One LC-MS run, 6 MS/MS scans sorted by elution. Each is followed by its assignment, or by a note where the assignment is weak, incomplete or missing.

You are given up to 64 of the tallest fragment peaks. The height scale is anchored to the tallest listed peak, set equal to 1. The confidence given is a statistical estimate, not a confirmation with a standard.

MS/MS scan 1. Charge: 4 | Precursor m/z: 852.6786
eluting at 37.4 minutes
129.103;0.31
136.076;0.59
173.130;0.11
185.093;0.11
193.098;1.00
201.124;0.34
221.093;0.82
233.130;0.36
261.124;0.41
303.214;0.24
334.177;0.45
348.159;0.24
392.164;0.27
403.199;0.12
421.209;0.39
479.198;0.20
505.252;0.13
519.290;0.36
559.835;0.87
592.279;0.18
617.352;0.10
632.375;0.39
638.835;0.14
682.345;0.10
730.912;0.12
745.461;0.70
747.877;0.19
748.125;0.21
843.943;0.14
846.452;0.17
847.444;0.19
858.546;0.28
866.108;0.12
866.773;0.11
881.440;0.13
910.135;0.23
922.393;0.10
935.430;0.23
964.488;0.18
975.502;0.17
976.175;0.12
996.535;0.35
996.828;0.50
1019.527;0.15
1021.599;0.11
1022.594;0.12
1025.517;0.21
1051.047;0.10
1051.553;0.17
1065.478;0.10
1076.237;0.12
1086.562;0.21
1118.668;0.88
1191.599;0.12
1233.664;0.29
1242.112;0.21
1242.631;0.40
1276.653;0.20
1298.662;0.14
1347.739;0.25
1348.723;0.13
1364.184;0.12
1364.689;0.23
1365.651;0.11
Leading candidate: none found

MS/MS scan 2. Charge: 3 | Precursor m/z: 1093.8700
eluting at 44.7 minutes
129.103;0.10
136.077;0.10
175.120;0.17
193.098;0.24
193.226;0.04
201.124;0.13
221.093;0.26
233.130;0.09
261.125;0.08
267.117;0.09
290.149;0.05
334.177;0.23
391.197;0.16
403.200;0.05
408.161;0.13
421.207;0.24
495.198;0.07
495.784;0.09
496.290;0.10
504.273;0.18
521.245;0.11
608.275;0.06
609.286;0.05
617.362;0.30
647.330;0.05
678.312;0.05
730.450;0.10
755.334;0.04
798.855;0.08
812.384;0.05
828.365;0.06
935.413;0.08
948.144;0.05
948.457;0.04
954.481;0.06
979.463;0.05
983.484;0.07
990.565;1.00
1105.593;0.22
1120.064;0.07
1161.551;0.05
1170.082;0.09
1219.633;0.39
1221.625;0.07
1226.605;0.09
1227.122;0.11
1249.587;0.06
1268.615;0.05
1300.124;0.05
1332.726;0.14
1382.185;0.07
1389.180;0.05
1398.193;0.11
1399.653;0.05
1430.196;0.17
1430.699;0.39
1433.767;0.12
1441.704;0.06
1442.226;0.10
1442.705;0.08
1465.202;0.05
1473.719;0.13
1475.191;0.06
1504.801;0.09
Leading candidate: no confident match

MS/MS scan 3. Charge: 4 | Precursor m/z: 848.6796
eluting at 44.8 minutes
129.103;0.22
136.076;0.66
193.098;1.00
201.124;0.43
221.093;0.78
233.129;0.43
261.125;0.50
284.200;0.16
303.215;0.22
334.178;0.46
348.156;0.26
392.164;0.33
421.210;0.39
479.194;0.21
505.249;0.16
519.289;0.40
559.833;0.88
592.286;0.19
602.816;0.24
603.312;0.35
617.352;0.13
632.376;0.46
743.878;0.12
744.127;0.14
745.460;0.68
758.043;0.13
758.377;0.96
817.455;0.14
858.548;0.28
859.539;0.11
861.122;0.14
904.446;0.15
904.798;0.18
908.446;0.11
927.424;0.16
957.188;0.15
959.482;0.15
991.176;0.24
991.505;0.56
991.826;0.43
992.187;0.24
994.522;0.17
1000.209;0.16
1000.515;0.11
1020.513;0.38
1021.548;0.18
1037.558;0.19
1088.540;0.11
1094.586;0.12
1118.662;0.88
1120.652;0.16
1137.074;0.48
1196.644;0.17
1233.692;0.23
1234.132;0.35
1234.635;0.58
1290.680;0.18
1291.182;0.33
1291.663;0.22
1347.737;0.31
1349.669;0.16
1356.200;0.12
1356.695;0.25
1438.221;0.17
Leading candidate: unknown

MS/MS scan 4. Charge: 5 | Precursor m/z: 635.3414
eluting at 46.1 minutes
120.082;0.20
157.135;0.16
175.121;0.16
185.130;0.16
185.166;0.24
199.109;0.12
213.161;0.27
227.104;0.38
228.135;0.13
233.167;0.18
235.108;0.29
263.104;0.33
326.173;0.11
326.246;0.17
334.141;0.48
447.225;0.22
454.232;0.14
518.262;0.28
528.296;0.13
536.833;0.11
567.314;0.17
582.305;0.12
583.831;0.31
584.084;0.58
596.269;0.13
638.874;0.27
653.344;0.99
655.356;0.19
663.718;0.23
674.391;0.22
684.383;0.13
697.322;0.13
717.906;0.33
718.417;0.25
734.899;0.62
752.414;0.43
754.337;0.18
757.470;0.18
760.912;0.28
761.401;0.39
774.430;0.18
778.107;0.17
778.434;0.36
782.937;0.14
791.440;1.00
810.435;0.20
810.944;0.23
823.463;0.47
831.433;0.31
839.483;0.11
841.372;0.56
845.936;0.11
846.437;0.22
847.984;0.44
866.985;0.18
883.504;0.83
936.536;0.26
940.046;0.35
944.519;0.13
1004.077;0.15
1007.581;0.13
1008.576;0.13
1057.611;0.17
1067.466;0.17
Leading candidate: none found

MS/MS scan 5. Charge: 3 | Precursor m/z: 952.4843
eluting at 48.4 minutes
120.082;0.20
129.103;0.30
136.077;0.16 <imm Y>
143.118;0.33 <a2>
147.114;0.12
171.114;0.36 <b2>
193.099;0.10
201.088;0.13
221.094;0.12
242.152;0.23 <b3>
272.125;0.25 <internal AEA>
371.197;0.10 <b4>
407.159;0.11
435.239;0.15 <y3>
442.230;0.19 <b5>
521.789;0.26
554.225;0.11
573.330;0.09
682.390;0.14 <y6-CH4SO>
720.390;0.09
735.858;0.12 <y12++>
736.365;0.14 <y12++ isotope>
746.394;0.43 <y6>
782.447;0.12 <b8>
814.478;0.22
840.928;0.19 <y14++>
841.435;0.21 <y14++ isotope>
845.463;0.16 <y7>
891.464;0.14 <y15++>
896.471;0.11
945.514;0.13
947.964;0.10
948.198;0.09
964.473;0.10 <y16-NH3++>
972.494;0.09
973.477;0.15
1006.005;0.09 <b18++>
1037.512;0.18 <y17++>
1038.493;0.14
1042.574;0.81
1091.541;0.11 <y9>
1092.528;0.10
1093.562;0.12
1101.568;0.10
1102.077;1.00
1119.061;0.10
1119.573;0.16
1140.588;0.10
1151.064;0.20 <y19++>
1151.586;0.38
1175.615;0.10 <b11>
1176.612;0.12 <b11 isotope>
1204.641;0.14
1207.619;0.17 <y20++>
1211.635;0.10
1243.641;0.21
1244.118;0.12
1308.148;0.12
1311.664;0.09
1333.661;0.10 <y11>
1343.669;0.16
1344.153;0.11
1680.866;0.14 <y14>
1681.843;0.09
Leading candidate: AVAEALNLEYTPLHE(me)VMDVPVDLM(ox)R (fair, 75%); AVAEALNLEYTPLHEVMD(me)VPVDLM(ox)R (speculative, 10%)

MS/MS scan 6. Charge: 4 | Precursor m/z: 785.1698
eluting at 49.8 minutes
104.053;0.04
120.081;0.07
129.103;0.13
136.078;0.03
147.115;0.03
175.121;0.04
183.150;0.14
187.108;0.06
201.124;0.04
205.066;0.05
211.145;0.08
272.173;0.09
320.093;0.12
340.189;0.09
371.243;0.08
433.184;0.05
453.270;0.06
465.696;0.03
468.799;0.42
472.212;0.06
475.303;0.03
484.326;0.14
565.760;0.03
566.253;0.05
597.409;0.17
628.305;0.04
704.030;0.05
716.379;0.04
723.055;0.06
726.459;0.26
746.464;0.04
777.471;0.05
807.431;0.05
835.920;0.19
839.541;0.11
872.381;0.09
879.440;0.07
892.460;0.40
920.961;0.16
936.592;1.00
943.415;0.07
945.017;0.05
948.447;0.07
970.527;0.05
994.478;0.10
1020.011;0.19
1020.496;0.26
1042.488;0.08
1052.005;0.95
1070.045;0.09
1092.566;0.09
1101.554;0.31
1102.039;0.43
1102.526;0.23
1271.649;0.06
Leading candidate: no confident match

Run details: Sample organism: Desulfofundulus sp. TPOSR. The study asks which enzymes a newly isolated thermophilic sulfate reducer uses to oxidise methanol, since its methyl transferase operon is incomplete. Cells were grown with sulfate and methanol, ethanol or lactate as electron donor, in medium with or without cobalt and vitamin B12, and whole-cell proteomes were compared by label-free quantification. Enzyme: trypsin. For these measurements the instrument was Orbitrap Exploris 480 and fragmentation was done by HCD.